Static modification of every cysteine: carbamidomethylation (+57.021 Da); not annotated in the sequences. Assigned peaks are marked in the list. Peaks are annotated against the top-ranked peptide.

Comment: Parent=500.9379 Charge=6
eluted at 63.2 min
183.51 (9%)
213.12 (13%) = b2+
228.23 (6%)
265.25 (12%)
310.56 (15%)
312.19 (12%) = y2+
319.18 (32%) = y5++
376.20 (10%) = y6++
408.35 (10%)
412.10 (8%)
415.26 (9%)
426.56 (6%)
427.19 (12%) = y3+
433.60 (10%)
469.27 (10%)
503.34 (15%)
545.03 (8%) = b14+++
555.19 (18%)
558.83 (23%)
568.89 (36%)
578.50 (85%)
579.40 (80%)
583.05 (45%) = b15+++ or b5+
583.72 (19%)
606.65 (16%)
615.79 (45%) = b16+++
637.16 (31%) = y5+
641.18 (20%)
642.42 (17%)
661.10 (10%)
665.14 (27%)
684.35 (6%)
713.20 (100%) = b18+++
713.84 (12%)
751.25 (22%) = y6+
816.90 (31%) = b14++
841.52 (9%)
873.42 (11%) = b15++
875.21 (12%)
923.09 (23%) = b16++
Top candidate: VLQIEKEGAIHREELVYELNPLDHR (high)
Chemical formula: C133H214N38O41 | Calculated monoisotopic mass: 2999.5829 Da | Precursor error: +0.3 ppm | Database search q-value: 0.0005 | Neutral mass: 2999.584 Da | Residues the ladder does not order: V1-L2, Q3-E14, Y17-E18, P21-L22, H24-R25

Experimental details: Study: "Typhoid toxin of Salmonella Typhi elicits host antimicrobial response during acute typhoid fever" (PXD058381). Species of origin: Homo sapiens. Conditions of this sample: material: blood plasma, immunodepleted of 14 abundant proteins. Protein cleavage by trypsin. These are CID spectra acquired on LTQ Orbitrap Elite. Expect fragment mass errors of up to 0.5 m/z.